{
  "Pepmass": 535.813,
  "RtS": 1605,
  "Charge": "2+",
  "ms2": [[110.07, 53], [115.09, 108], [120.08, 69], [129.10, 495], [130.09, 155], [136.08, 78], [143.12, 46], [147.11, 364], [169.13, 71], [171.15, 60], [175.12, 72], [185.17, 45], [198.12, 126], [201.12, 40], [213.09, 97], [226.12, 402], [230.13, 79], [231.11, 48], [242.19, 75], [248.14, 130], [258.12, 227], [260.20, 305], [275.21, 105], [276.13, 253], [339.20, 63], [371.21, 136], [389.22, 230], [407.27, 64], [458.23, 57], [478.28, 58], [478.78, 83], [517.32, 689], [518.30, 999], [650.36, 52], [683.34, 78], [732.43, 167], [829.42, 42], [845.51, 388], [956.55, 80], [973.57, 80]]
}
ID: PQLSEQIKK
Confidence in the match: almost certain, 99%
PTMs: none
Formula: C47H83N13O15
Calculated monoisotopic mass: 1069.6132 Da
Matched intensity: 40%
Bonds covered: 6 of 8
Taxon: Danio rerio
Residues whose order the peaks leave open: S4-Q6
Ions assigned: y1+ +K = 147.11, y2+ +K = 275.21, y6+ = 732.43, y7+ +L = 845.51, y8+ +Q = 973.57, b2+ +PQ = 226.12, b3+ +L = 339.20, b6+ +SEQ = 683.34, y1-H2O+ = 129.10, y1-NH3+ = 130.09, y8-NH3+ = 956.55, y8-H2O++ = 478.28, y8-NH3++ = 478.78, a2+ = 198.12, QLSE internal = 458.23

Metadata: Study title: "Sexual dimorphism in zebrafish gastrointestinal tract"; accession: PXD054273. The material is from Danio rerio. Conditions of this sample: material: gastrointestinal tract. The proteins were cleaved with trypsin. Mass spectrometer: Q Exactive HF. Fragmentation method: HCD.